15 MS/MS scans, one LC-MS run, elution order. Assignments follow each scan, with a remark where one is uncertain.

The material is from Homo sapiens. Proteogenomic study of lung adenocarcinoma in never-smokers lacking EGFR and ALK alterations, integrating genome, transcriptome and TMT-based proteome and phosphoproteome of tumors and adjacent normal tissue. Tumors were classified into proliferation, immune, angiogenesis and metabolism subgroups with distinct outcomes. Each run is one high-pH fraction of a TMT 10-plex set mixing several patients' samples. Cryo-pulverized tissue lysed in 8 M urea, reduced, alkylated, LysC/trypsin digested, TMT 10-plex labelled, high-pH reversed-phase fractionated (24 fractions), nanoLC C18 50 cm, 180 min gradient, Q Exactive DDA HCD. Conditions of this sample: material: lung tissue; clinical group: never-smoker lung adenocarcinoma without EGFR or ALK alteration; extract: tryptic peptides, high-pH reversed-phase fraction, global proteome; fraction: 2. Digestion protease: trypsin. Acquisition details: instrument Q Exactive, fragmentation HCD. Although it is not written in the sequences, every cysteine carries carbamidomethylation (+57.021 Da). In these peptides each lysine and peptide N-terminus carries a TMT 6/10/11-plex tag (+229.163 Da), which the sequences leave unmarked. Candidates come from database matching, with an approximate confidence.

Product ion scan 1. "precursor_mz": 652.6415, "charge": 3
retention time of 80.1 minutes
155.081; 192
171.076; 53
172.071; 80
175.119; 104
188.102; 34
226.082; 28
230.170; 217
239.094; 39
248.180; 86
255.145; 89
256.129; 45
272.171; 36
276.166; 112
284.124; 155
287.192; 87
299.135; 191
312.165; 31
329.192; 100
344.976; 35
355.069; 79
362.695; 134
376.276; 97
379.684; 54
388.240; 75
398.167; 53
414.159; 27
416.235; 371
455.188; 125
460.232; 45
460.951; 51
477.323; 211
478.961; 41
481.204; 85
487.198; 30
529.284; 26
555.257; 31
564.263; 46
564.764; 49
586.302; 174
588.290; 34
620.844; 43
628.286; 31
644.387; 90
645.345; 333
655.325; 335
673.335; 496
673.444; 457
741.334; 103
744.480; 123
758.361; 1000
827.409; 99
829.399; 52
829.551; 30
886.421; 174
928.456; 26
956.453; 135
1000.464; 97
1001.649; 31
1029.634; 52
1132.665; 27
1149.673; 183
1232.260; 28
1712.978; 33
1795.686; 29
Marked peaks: 175.119 y(1) +R; 272.171 y(2) +P; 329.192 y(3) +G; 460.232 y(4) +M; 588.290 y(5) +Q; 758.361 y(7) +P(+15.99)G; 379.684 y(7)(2+); 829.399 y(8) +A; 886.421 y(9) +G; 1000.464 y(10) +N; 287.192 b(1) +G; 416.235 b(2) +E; 529.284 b(3) +P(+15.99); 586.302 b(4) +G; 673.335 b(5) +S; 827.409 b(7) +PG; 956.453 b(8) +E; 255.145 y(2)-17; 312.165 y(3)-17; 628.286 y(6)-17; 741.334 y(7)-17; 655.325 b(5)-18; 388.240 a(2); 645.345 a(5); 928.456 a(8); 155.081 int. PG; 171.076 int. P(+15.99)G; 172.071 int. NG; 284.124 int. PGE; 299.135 int. P(+15.99)GQ; 398.167 int. PGEN; 455.188 int. PGENG; 487.198 int. P(+15.99)GQMG; 230.170 whole tag
Best match: GEP(+15.99)GSPGENGAP(+15.99)GQMGPR
Estimated probability: 0.75

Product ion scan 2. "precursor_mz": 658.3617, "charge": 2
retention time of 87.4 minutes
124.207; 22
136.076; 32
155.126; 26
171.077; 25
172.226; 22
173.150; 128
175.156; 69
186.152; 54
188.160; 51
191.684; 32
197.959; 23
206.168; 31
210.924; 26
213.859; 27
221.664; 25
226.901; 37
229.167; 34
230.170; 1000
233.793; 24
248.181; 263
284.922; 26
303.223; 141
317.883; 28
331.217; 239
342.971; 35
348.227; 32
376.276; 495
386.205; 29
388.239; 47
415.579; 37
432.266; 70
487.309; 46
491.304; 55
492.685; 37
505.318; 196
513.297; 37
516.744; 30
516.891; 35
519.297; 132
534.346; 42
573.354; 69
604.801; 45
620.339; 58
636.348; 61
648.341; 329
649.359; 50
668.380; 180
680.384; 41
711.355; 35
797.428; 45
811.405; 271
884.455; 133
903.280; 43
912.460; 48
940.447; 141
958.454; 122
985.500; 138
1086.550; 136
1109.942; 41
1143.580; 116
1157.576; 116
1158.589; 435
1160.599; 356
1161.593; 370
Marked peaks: 376.276 y(1) +K; 505.318 y(2) +E; 668.380 y(3) +Y; 797.428 y(4) +E; 884.455 y(5) +S; 985.500 y(6) +T; 331.217 b(1) +T; 432.266 b(2) +T; 519.297 b(3) +S; 648.341 b(4) +E; 811.405 b(5) +Y; 940.447 b(6) +E; 487.309 y(2)-18; 303.223 a(1); 491.304 a(3); 649.359 parent-18(2+); 136.076 immonium Y; 230.170 whole tag
Best match: TTSEYEK
Estimated probability: 0.99

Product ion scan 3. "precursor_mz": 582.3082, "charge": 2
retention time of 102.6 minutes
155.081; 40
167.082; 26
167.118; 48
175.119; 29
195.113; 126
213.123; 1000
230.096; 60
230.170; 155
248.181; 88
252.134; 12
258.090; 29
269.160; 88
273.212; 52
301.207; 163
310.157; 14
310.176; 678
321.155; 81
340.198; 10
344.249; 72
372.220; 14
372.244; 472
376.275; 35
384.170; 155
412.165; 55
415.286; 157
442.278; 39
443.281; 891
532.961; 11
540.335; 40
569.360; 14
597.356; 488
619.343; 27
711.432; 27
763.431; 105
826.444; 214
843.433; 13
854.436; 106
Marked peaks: 213.123 y(2) +PP; 310.176 y(3) +P; 301.207 b(1) +A; 372.244 b(2) +A; 443.281 b(3) +A; 540.335 b(4) +P; 597.356 b(5) +G; 854.436 b(7) +PC; 195.113 y(2)-18; 273.212 a(1); 344.249 a(2); 415.286 a(3); 569.360 a(5); 826.444 a(7); 155.081 int. PG; 230.096 int. PC-28; 252.134 int. PGP; 258.090 int. PC; 412.165 int. PGPC; 230.170 whole tag
Best match: AAAPGPCPPP
Estimated probability: 0.99

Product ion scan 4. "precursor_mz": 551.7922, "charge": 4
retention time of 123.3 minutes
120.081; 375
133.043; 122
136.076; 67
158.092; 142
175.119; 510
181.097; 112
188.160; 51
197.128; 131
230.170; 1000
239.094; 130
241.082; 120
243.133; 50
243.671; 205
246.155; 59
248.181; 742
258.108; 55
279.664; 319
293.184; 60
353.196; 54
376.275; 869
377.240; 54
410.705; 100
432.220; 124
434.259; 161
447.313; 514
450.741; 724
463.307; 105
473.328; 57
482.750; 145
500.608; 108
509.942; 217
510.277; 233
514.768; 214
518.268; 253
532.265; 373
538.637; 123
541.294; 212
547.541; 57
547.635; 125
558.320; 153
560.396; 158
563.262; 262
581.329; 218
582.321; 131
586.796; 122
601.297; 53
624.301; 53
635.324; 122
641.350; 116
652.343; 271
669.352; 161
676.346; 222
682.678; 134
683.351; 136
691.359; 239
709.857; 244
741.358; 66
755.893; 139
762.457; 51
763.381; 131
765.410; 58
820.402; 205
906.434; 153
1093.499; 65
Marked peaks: 175.119 y(1) +R; 432.220 y(3) +QE; 563.262 y(4) +M; 676.346 y(5) +L; 906.434 y(7) +TE; 652.343 y(10)(2+) +QLR; 709.857 y(11)(2+) +D; 558.320 b(3) +GRD; 279.664 b(3)(2+); 450.741 b(6)(2+) +QVD; 514.768 b(7)(2+) +Q; 509.942 b(11)(3+); 547.635 b(12)(3+) +L; 158.092 y(1)-17; 541.294 b(3)-17; 669.352 b(4)-17; 755.893 b(11)-17(2+); 230.170 whole tag; 510.277 b(11)(3+) 13C
Best match: GRDQVDQLRTELMQER via the M+1 peak
Estimated probability: 0.99

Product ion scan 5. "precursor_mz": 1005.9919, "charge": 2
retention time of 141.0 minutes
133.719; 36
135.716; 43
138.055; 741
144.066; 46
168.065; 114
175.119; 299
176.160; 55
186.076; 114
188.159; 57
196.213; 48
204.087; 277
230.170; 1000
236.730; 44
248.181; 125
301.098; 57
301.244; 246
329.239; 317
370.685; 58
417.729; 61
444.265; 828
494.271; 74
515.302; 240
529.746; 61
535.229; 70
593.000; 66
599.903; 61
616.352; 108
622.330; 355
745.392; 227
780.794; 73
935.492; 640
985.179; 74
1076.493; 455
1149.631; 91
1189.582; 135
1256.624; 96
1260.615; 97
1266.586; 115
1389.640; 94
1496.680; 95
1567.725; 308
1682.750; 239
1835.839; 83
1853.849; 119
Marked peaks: 175.119 y(1) +R; 494.271 y(4) +YGV; 622.330 y(5) +Q; 935.492 y(8) +LAQ(+0.98); 1266.586 y(11) +ESD; 1496.680 y(13) +TE; 1567.725 y(14) +A; 1682.750 y(15) +D; 329.239 b(1) +V; 444.265 b(2) +D; 515.302 b(3) +A; 616.352 b(4) +T; 745.392 b(5) +E; 1076.493 b(8) +ESD; 1189.582 b(9) +L; 1260.615 b(10) +A; 301.244 a(1); 230.170 whole tag
Best match: VDATEESDLAQ(+0.98)QYGVR
Estimated probability: 0.95

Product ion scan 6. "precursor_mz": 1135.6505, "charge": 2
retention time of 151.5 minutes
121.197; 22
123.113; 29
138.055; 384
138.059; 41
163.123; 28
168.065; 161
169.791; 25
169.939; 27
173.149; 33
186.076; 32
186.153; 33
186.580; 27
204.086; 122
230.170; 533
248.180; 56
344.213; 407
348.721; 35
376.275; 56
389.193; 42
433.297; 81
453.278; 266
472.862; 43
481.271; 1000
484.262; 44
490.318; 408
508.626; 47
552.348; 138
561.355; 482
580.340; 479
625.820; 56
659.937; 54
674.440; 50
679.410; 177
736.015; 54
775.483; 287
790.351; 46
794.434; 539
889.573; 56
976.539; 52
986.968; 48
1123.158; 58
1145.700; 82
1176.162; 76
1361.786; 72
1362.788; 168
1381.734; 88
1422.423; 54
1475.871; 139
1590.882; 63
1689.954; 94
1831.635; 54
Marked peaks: 376.275 y(1) +K; 433.297 y(2) +G; 490.318 y(3) +G; 561.355 y(4) +A; 674.440 y(5) +I; 775.483 y(6) +T; 1145.700 y(10); 1361.786 y(12) +SE; 344.213 b(1) +N; 481.271 b(2) +H; 580.340 b(3) +V; 679.410 b(4) +V; 794.434 b(5) +D; 976.539 b(7)-18; 625.820 b(10)-17(2+); 453.278 a(2); 552.348 a(3); 230.170 whole tag; 1362.788 y(12) 13C
Best match: NHVVDISESGLITIAGGK via the M+2 peak
Estimated probability: 0.99

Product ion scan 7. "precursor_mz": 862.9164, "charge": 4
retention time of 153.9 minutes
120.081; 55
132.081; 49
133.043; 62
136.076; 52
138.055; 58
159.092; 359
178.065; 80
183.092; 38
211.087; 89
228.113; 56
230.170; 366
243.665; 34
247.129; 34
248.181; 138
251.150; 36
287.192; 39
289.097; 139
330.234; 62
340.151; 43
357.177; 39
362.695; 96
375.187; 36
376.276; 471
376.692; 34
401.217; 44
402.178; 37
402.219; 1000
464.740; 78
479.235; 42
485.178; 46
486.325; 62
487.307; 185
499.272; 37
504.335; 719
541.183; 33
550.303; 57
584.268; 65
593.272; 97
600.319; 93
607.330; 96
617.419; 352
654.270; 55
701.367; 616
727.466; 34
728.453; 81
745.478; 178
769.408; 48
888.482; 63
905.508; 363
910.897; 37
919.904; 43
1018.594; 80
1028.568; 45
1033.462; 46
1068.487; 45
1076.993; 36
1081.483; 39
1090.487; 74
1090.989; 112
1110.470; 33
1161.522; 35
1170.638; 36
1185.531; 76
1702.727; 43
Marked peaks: 376.276 y(1) +K; 504.335 y(2) +Q; 617.419 y(3) +I; 745.478 y(4) +Q; 905.508 y(5) +C; 1018.594 y(6) +I; 287.192 b(1) +G; 402.219 b(2) +D; 499.272 b(3) +P; 600.319 b(4) +T; 486.325 y(2)-18; 487.307 y(2)-17; 727.466 y(4)-18; 728.453 y(4)-17; 888.482 y(5)-17; 1185.531 b(9)-64; 251.150 int. HL; 289.097 int. CQ; 402.178 int. ICQ; 479.235 int. HLNN; 541.183 int. NCEH; 133.043 immonium C(cam); 159.092 immonium W; 230.170 whole tag
Best match: GDPTM(+15.99)SWNDINCEHLNNWICQIQK via the M+1 peak
Estimated probability: 0.80

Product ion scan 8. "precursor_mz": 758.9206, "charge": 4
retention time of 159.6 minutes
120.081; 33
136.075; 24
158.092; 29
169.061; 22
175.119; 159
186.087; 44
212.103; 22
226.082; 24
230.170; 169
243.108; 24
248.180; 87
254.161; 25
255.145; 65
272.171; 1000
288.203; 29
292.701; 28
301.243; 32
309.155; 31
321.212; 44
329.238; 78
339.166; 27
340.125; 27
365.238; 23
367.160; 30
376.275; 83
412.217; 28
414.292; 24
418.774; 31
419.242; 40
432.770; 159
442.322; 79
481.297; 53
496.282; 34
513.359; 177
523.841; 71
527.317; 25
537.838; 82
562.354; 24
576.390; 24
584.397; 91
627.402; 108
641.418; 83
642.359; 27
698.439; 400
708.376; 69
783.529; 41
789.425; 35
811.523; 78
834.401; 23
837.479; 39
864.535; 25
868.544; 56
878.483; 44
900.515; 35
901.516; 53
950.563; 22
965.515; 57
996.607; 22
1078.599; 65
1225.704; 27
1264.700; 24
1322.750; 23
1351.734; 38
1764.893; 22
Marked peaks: 175.119 y(1) +R; 272.171 y(2) +P; 642.359 y(6); 789.425 y(7) +F; 864.535 b(3) +KYN; 432.770 b(3)(2+); 481.297 b(4)(2+) +P; 537.838 b(5)(2+) +I; 158.092 y(1)-17; 254.161 y(2)-18; 255.145 y(2)-17; 412.217 int. PSVQ; 120.081 immonium F; 136.075 immonium Y; 230.170 whole tag
Best match: KYNPIPSVQLMGNGFHFLAGEPR via the M+2 peak
Estimated probability: 0.80
Other contenders: KYNPIPSVQLMGN(+0.98)GFHFLAGEPR via the M+1 peak 0.05

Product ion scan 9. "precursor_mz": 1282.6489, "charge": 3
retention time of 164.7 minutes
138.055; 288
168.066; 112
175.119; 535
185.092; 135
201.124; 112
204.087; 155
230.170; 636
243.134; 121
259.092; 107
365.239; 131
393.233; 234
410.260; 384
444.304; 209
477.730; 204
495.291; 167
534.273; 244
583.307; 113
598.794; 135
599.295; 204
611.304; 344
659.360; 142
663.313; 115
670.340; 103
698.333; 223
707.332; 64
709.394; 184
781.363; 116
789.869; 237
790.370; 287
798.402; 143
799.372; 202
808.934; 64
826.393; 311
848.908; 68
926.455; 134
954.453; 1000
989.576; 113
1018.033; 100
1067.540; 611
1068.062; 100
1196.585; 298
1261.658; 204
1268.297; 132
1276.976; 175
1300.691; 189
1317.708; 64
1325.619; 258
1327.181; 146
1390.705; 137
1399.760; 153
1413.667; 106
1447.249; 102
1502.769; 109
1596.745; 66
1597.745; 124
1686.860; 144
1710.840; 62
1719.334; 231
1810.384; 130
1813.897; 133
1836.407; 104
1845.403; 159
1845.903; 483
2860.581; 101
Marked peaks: 175.119 y(1) +R; 444.304 y(3) +LR; 989.576 y(8); 495.291 y(8)(2+); 1317.708 y(12); 659.360 y(12)(2+); 808.934 y(15)(2+) +AEV; 393.233 b(1) +Y; 611.304 b(2) +W(+31.99); 698.333 b(3) +S; 826.393 b(4) +Q; 954.453 b(5) +Q; 1067.540 b(6) +I; 1196.585 b(7) +E; 1325.619 b(8) +E; 1836.407 b(31)(2+); 1300.691 y(12)-17; 1399.760 y(13)-17; 1686.860 y(16)-17; 1596.745 b(11)-18; 365.239 a(1); 583.307 a(2); 670.340 a(3); 798.402 a(4); 926.455 a(5); 1276.976 parent-17(3+); 201.124 int. TV; 243.134 int. IE; 259.092 int. EE; 230.170 whole tag; 1597.745 b(11)-18 13C
Best match: YW(+31.99)SQQIEESTTVVTTQSAEVGAAETTLTELRR
Estimated probability: 0.40

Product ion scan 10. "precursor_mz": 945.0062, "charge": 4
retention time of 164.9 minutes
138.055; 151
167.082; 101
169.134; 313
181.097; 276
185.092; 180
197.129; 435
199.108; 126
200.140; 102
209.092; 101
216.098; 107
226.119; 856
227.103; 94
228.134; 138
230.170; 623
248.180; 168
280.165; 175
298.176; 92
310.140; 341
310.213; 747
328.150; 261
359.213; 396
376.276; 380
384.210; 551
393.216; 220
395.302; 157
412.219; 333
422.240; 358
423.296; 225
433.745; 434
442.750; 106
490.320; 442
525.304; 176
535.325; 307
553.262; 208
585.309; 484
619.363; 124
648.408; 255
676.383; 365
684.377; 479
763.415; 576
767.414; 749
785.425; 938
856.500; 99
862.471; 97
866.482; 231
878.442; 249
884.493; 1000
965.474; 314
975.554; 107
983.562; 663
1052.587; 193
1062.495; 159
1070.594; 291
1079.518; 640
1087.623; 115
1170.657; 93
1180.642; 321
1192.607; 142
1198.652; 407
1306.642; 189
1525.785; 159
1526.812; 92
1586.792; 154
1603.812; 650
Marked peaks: 376.276 y(1) +K; 490.320 y(2) +N; 619.363 y(3) +E; 676.383 y(4) +G; 763.415 y(5) +S; 878.442 y(6) +D; 965.474 y(7) +S; 1079.518 y(8) +N; 1192.607 y(9) +I; 1306.642 y(10) +N; 1603.812 y(13) +PSI; 359.213 b(1) +E; 585.309 b(3) +PE; 684.377 b(4) +V; 785.425 b(5) +T; 884.493 b(6) +V; 983.562 b(7) +V; 1070.594 b(8) +S; 1198.652 b(9) +Q; 1525.785 b(12) +PTE; 1062.495 y(8)-17; 1586.792 y(13)-17; 767.414 b(5)-18; 866.482 b(6)-18; 1052.587 b(8)-18; 1180.642 b(9)-18; 856.500 a(6); 1170.657 a(9); 167.082 int. PS-18; 169.134 int. PV-28; 181.097 int. PT-18; 185.092 int. PS; 197.129 int. PV; 199.108 int. PT; 200.140 int. IN-28; 209.092 int. PE-18; 216.098 int. SQ; 226.119 int. QP; 227.103 int. PE; 228.134 int. IN; 280.165 int. IPS-18; 298.176 int. IPS; 310.140 int. PTE-18; 310.213 int. PVL; 328.150 int. PTE; 412.219 int. VSQP; 422.240 int. PQPV; 423.296 int. PVLI; 525.304 int. PSINI; 535.325 int. PQPVL; 553.262 int. PTEPQ; 648.408 int. PQPVLI; 230.170 whole tag
Best match: EPEVTVVSQPTEPQPVLIPSININSDSGENK via the M+1 peak
Estimated probability: 0.98

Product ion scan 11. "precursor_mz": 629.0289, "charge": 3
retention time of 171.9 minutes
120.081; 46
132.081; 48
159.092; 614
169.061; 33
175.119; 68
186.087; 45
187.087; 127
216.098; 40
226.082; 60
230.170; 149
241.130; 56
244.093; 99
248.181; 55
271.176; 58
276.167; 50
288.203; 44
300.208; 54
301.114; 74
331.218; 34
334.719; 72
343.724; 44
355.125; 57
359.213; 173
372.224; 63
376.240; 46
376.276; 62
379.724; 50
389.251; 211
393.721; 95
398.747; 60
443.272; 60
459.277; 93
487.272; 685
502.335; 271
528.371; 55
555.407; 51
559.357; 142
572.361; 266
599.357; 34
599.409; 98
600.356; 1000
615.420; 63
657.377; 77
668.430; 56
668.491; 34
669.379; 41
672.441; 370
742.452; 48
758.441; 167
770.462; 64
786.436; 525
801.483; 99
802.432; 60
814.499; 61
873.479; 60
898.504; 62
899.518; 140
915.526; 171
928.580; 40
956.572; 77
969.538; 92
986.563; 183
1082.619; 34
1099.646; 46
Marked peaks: 288.203 y(2) +RL; 389.251 y(3) +T; 502.335 y(4) +I; 615.420 y(5) +L; 672.441 y(6) +G; 801.483 y(7) +E; 915.526 y(8) +N; 986.563 y(9) +A; 1099.646 y(10) +L; 359.213 b(1) +E; 487.272 b(2) +Q; 600.356 b(3) +L; 786.436 b(4) +W; 899.518 b(5) +L; 271.176 y(2)-17; 372.224 y(3)-17; 898.504 y(8)-17; 969.538 y(9)-17; 1082.619 y(10)-17; 331.218 a(1); 459.277 a(2); 572.361 a(3); 758.441 a(4); 186.087 int. AN; 216.098 int. NE-28; 226.082 int. NE-18; 244.093 int. NE; 301.114 int. NEG; 159.092 immonium W; 230.170 whole tag
Best match: EQLWLANEGLITRL
Estimated probability: 0.99

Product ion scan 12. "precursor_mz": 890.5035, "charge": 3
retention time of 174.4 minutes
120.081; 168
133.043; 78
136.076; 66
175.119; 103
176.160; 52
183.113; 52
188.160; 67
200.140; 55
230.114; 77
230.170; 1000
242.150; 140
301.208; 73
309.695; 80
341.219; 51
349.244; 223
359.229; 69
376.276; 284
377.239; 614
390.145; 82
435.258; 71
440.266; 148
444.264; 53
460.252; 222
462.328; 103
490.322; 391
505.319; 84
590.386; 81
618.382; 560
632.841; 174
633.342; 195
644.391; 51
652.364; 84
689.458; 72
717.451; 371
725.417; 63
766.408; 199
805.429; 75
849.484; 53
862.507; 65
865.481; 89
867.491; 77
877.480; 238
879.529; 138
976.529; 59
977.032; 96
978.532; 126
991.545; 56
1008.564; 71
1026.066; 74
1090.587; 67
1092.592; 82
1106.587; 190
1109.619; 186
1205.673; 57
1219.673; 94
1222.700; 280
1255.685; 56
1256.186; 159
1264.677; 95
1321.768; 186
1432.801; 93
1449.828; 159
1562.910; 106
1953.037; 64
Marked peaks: 376.276 y(1) +K; 505.319 y(2) +E; 879.529 y(5) +AFR; 440.266 y(5)(2+); 1008.564 y(6) +E; 1109.619 y(7) +T; 1222.700 y(8) +L; 1321.768 y(9) +V; 1449.828 y(10) +Q; 725.417 y(10)(2+); 1562.910 y(11) +L; 976.529 y(14)(2+) +CTQ; 1026.066 y(15)(2+) +V; 377.239 b(1) +F; 490.322 b(2) +I; 618.382 b(3) +Q; 717.451 b(4) +V; 877.480 b(5) +C; 978.532 b(6) +T; 1106.587 b(7) +Q; 1219.673 b(8) +L; 644.391 y(3)-17; 862.507 y(5)-17; 991.545 y(6)-17; 1092.592 y(7)-17; 1205.673 y(8)-17; 1432.801 y(10)-17; 349.244 a(1); 462.328 a(2); 590.386 a(3); 689.458 a(4); 849.484 a(5); 230.114 int. TQ; 242.150 int. IQ; 341.219 int. IQV; 390.145 int. CTQ; 120.081 immonium F; 133.043 immonium C(cam); 230.170 whole tag; 977.032 y(14)(2+) 13C
Best match: FIQVCTQLQVLTEAFREK via the M+1 peak
Estimated probability: 0.99

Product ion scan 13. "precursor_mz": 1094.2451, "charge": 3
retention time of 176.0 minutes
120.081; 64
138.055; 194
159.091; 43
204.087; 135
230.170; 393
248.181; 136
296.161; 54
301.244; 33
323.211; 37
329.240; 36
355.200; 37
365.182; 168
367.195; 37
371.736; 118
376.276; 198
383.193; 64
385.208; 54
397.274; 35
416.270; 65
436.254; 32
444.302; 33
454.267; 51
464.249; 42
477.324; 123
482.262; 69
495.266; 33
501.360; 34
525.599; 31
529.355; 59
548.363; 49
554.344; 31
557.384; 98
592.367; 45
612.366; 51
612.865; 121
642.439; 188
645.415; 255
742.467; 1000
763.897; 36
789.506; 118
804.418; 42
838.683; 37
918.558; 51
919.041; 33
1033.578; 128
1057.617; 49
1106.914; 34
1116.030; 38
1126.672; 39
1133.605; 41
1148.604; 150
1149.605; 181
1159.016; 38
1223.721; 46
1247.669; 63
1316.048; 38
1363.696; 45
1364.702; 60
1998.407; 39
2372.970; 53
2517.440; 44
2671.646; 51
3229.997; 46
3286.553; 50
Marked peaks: 376.276 y(1) +K; 477.324 y(2) +T; 548.363 y(3) +A; 645.415 y(4) +P; 323.211 y(4)(2+); 742.467 y(5) +P; 371.736 y(5)(2+); 1126.672 y(9); 1223.721 y(10) +P; 612.366 y(10)(2+); 329.240 b(1) +V; 416.270 b(2) +S; 529.355 b(3) +L; 642.439 b(4) +L; 789.506 b(5) +F; 918.558 b(6) +E; 1033.578 b(7) +D; 1148.604 b(8) +D; 1247.669 b(9) +V; 301.244 a(1); 501.360 a(3); 296.161 int. PPT; 367.195 int. PPAT; 383.193 int. SPPT; 385.208 int. PTSV; 482.262 int. PPTSV; 120.081 immonium F; 230.170 whole tag; 612.865 y(10)(2+) 13C; 1149.605 b(8) 13C
Best match: VSLLFEDDVDSGGSLFGSPPTSVPPATK via the M+3 peak
Estimated probability: 0.99

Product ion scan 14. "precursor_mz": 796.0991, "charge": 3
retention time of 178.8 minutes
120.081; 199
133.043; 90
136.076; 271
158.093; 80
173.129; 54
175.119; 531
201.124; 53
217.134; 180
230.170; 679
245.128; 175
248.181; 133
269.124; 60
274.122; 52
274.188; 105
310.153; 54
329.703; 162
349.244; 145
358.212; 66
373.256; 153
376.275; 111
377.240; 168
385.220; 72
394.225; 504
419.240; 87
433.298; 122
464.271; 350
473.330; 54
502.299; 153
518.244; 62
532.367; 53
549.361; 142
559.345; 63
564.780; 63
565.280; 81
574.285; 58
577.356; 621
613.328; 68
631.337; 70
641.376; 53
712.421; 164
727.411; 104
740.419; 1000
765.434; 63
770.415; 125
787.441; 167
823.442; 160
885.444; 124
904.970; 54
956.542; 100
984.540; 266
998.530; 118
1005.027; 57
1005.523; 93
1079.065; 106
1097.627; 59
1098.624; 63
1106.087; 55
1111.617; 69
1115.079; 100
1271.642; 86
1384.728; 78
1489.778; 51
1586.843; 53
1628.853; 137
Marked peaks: 175.119 y(1) +R; 274.188 y(2) +V; 373.256 y(3) +V; 502.299 y(4) +E; 329.703 y(5)(2+) +R; 787.441 y(6) +E; 394.225 y(6)(2+); 823.442 y(13)(2+); 904.970 y(14)(2+) +Y; 1005.027 y(16)(2+) +SL; 377.240 b(1) +F; 464.271 b(2) +S; 577.356 b(3) +L; 740.419 b(4) +Y; 984.540 b(6) +PF; 1097.627 b(7) +L; 1106.087 b(16)(2+); 158.093 y(1)-17; 641.376 y(5)-17; 770.415 y(6)-17; 385.220 y(6)-18(2+); 885.444 y(7)-17; 998.530 y(8)-17; 1111.617 y(9)-17; 1271.642 y(10)-17; 1384.728 y(11)-17; 1628.853 y(13)-17; 559.345 b(3)-18; 349.244 a(1); 549.361 a(3); 712.421 a(4); 956.542 a(6); 173.129 int. SL-28; 201.124 int. SL; 217.134 int. PF-28; 245.128 int. PF; 274.122 int. LC; 358.212 int. PFL; 518.244 int. PFLC; 120.081 immonium F; 133.043 immonium C(cam); 136.076 immonium Y; 230.170 whole tag; 1005.523 y(16)(2+) 13C; 1098.624 b(7) 13C
Best match: FSLYPFLCLLDEREVVR via the M+1 peak
Estimated probability: 0.99

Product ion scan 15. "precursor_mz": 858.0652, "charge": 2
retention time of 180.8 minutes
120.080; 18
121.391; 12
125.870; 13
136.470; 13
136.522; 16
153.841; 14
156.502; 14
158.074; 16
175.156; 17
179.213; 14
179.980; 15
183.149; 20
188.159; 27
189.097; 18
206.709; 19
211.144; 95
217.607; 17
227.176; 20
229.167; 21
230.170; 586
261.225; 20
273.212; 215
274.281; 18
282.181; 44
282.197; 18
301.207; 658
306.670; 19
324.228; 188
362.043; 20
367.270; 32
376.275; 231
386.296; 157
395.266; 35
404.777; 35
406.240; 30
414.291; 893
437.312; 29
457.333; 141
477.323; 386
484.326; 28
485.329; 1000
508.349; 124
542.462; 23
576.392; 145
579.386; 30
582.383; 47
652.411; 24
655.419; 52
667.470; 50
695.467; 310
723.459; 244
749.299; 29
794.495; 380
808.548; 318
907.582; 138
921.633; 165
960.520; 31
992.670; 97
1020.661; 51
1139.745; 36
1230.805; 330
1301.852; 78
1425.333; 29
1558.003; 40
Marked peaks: 376.275 y(1) +K; 477.323 y(2) +T; 576.392 y(3) +V; 723.459 y(4) +F; 794.495 y(5) +A; 907.582 y(6) +L; 1020.661 y(7) +L; 1230.805 y(9) +PL; 301.207 b(1) +A; 414.291 b(2) +L; 485.329 b(3) +A; 582.383 b(4) +P; 695.467 b(5) +L; 808.548 b(6) +L; 921.633 b(7) +L; 992.670 b(8) +A; 1139.745 b(9) +F; 273.212 a(1); 386.296 a(2); 457.333 a(3); 667.470 a(5); 183.149 int. PL-28; 211.144 int. PL; 227.176 int. LL; 282.181 int. LAP; 324.228 int. PLL; 395.266 int. LAPL; 437.312 int. PLLL; 508.349 int. PLLLA; 655.419 int. PLLLAF; 120.080 immonium F; 230.170 whole tag
Best match: ALAPLLLAFVTK
Estimated probability: 0.99